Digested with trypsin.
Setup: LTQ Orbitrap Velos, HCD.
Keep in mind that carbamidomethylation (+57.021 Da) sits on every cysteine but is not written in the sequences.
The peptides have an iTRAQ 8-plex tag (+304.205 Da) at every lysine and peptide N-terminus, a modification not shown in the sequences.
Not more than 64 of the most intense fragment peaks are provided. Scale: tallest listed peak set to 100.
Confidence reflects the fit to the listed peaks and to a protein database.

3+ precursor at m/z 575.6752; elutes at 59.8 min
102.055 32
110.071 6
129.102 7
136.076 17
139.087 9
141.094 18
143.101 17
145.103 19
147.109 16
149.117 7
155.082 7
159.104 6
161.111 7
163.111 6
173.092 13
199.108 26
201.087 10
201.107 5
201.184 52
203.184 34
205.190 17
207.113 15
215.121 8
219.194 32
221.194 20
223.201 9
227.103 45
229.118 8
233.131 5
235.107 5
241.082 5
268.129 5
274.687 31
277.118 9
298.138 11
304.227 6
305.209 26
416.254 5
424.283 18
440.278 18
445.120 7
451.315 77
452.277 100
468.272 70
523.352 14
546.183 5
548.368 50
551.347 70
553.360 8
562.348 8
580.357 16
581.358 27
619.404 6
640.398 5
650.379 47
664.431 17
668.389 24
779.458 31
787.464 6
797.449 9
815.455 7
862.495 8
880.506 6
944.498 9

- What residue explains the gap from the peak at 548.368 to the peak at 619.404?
  The spacing of 71.036 matches alanine (A), whose residue mass is 71.037.

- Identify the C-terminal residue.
  K, lysine.

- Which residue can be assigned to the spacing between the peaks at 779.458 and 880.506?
  Gap 101.048: threonine (T), residue mass 101.048.

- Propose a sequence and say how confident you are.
    FVIDTPEAPK, probability 90%

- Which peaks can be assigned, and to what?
  451.315 is y1 +K, 548.368 is y2 +P, 274.687 is y2^2, 619.404 is y3 +A, 452.277 is b1 +F, 551.347 is b2 +V, 664.431 is b3 +I, 779.458 is b4 +D, 880.506 is b5 +T, 862.495 is b5-H2O, 424.283 is a1, 523.352 is a2, 298.138 is int. PEA, 102.055 is immonium E, 305.209 is whole tag

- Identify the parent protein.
  E3 ubiquitin-protein ligase listerin (Ltn1, F1M9Q3, Rattus norvegicus), residues 572 to 581.

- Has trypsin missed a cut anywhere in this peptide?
  No, none.

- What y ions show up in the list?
  y1, y2 and y3.

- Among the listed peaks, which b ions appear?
  b1, b2, b3, b4 and b5.